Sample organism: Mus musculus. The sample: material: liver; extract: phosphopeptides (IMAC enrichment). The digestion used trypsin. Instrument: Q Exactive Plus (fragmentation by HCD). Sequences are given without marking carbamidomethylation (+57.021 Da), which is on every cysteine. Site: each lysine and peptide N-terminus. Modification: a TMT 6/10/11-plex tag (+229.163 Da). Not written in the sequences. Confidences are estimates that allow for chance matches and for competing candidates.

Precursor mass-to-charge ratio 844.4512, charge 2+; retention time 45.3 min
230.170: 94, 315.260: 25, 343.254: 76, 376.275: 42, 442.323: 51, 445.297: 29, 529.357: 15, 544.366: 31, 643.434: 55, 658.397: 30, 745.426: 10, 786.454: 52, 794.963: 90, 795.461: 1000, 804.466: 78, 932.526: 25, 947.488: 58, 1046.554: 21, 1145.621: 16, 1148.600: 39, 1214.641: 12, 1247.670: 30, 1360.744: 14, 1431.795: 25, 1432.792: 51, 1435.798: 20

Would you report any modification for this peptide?
Yes (phosphorylation on S10).

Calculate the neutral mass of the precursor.
The neutral mass is 1686.888 Da, from (m/z − 1.00728) × 2.

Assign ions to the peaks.
230.170 [tag ion] | 315.260 [a1] | 343.254 [b1] | 376.275 [y1] | 442.323 [b2] | 445.297 [y2-H3PO4] | 529.357 [b3] | 544.366 [y3-H3PO4] | 643.434 [y4-H3PO4] | 658.397 [b4] | 745.426 [b5] | 795.461 [parent-H3PO4++] | 932.526 [y7-H3PO4] | 947.488 [b7] | 1046.554 [b8] | 1145.621 [b9] | 1148.600 [y9-H3PO4] | 1214.641 [b10-H3PO4] | 1247.670 [y10-H3PO4]

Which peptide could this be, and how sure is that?
LVSESSDVVS[Phospho]K - almost certain, 99%

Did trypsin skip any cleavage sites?
None present.

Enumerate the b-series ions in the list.
b1, b2, b3, b4, b5, b7, b8 and b9.

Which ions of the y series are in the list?
y1.